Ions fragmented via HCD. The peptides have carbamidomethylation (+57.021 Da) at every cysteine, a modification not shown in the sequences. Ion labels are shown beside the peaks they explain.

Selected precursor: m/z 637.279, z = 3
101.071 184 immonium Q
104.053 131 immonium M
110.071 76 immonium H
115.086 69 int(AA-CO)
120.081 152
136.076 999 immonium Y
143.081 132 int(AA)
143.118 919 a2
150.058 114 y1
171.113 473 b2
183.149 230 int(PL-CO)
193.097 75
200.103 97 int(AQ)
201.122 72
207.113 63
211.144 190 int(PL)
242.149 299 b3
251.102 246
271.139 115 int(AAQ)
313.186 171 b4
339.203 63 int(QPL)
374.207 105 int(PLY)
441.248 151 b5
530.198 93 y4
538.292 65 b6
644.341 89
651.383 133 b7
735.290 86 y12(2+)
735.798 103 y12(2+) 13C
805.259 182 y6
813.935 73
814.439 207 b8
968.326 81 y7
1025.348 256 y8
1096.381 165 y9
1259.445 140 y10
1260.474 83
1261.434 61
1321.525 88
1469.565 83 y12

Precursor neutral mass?
1908.815 Da, i.e. (m/z − 1.00728) × 3.

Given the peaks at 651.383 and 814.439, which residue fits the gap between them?
The gap amounts to 163.056; the matching residue is tyrosine (Y) at residue mass 163.063.

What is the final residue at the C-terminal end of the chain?
Methionine [M].

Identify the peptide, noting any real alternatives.
GIAAQPLYAGYCN[+0.9840]HENM
How sure: probable, 90%
Other contenders: GIAAQPLYAGYCNHEN[+0.9840]M [outside chance, 10%]

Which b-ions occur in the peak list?
b2, b3, b4, b5, b6, b7 and b8.